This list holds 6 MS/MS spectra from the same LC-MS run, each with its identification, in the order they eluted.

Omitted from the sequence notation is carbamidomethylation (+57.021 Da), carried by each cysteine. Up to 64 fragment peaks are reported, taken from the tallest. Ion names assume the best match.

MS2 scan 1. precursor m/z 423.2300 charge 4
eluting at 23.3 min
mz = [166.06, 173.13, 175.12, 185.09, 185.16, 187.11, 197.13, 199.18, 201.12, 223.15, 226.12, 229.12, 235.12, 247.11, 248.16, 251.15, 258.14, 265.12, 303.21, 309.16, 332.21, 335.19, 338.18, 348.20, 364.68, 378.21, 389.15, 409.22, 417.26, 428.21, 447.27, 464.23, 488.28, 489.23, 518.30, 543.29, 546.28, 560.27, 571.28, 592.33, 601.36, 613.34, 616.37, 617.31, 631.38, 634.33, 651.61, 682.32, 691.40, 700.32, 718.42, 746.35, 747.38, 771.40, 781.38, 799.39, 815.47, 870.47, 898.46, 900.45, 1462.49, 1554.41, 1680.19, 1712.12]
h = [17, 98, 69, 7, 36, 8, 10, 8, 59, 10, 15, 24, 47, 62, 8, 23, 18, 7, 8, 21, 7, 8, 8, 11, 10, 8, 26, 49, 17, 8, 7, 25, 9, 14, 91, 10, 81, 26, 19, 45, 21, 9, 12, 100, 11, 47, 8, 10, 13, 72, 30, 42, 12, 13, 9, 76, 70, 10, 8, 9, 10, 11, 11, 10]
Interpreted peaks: 248.16 y2 +TK | 335.19 y3 +S | 464.23 y4 +E | 592.33 y5 +K | 691.40 y6 +V | 546.28 y10(2+) | 201.12 b2 +TV | 771.40 b7 | 900.45 b8 +E | 173.13 a2
Best match: TVEIRDGEVVKESTK
Confidence: 99%

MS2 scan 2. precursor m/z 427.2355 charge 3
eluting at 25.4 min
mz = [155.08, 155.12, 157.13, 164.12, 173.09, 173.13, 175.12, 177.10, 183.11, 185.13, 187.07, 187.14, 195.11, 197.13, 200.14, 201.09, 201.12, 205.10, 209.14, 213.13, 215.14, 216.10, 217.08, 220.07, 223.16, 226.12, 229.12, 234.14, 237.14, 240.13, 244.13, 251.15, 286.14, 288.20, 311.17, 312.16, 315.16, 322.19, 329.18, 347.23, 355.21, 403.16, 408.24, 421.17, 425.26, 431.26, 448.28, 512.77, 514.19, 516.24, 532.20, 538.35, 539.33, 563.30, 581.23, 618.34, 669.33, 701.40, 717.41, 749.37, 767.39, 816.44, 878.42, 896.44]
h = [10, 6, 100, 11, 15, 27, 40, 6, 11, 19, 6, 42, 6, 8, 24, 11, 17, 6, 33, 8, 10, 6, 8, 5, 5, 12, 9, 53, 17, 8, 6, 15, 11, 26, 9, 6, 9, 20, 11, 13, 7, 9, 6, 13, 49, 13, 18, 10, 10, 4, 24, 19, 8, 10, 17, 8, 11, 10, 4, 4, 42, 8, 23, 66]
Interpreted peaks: 234.14 y2 +SK | 347.23 y3 +I | 448.28 y4 +T | 563.30 y5 +D | 767.39 y7 +GF | 896.44 y8 +E | 512.77 y9(2+) +K | 185.13 b2 +AI | 878.42 y8-H2O | 157.13 a2 | 311.17 int(AKE-H2O) | 315.16 int(KEG) | 329.18 int(AKE) | 421.17 int(GFDT)
Best match: AIAKEGFDTISK
Confidence: 99%

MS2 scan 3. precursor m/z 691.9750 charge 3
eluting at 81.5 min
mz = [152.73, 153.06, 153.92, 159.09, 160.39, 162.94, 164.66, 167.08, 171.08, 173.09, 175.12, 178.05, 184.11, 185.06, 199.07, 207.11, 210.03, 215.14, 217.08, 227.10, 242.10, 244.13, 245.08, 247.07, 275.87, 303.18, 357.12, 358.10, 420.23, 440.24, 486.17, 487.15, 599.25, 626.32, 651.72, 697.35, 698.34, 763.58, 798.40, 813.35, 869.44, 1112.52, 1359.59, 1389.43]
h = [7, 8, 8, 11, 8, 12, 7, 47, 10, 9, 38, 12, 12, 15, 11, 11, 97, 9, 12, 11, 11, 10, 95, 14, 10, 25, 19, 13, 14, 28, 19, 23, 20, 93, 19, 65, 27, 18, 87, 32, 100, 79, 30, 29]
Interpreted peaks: 175.12 y1 +R | 303.18 y2 +Q | 440.24 y3 +H | 626.32 y4 +W | 697.35 y5 +A | 798.40 y6 +T | 869.44 y7 +A | 1112.52 y10 +GGE | 242.10 b2-H2O | 357.12 b3-H2O | 358.10 b3-NH3 | 486.17 b4-H2O | 487.15 b4-NH3 | 599.25 b5-H2O | 813.35 b7-H2O | 173.09 int(AT) | 217.08 int(DE-CO) | 244.13 int(ATA) | 245.08 int(DE) | 247.07 int(MD) | 159.09 W immonium
Best match: QMDELVDMGGEATAWHQR
Confidence: 90%

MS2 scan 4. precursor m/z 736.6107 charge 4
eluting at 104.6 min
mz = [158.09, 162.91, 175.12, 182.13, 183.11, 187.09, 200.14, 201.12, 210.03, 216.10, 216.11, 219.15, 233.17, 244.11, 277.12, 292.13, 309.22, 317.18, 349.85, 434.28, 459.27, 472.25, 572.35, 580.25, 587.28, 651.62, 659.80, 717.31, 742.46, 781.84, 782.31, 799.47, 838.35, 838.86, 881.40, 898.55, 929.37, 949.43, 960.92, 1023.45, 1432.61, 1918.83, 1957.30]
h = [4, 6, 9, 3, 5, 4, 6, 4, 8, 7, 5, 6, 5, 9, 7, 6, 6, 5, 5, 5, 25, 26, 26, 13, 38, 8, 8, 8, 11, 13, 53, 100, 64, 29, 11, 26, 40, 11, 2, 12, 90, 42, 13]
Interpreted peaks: 175.12 y1 +R | 459.27 y4 +GNL | 572.35 y5 +I | 742.46 y7 +GI | 799.47 y8 +G | 898.55 y9 +V | 472.25 b4 | 587.28 b5 +D | 1432.61 b12 | 838.35 b14(2+) +EN | 1023.45 b17(2+) +LEQ | 158.09 y1-NH3 | 183.11 int(VT-H2O) | 201.12 int(VT)
Best match: RVTDDARENEMDENLEQVGGIIGNLR
Confidence: 90%

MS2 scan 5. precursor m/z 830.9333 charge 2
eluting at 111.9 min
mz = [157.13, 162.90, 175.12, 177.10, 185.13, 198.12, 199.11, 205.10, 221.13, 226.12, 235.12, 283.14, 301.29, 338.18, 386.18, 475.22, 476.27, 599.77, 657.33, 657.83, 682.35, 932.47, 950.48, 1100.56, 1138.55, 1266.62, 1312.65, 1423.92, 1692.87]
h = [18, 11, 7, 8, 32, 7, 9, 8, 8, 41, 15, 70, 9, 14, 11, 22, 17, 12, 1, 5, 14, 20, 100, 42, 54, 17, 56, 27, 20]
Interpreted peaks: 476.27 y4 | 950.48 y8 | 1138.55 y10 +GM | 1266.62 y11 +Q | 682.35 y12(2+) +P | 185.13 b2 +LA | 932.47 y8-H2O | 157.13 a2 | 198.12 int(PQ-CO) | 199.11 int(PT) | 226.12 int(PQ) | 283.14 int(PQG) | 475.22 int(PTFE)
Best match: LALPQGMPTFESIEK
Confidence: 90%

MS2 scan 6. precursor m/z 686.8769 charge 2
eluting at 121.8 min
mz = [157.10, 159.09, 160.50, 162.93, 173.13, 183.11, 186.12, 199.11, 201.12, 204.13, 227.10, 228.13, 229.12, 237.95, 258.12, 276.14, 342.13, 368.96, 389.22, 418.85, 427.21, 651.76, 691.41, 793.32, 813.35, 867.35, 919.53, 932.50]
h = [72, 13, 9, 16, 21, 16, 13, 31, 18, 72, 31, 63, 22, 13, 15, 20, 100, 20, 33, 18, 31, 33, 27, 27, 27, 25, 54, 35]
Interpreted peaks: 204.13 y2 +GK | 691.41 y6 | 919.53 y8 +DI | 157.10 b2 +GV | 228.13 b3 +A | 186.12 y2-H2O | 342.13 int(PED) | 389.22 int(IFQ)
Best match: GVAPEDIFQLVGK
Confidence: 90%

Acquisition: The study asks how the proteome of the anoxia-tolerant crucian carp responds to anoxia and reoxygenation. Brain, heart and liver from fish kept in normoxia, five days of anoxia, or five days of anoxia plus one day of reoxygenation (six fish per group) were analysed by label-free proteomics. Experimental condition: organism: Carassius carassius. Protease for the digest: trypsin. Instrument of acquisition: Q Exactive.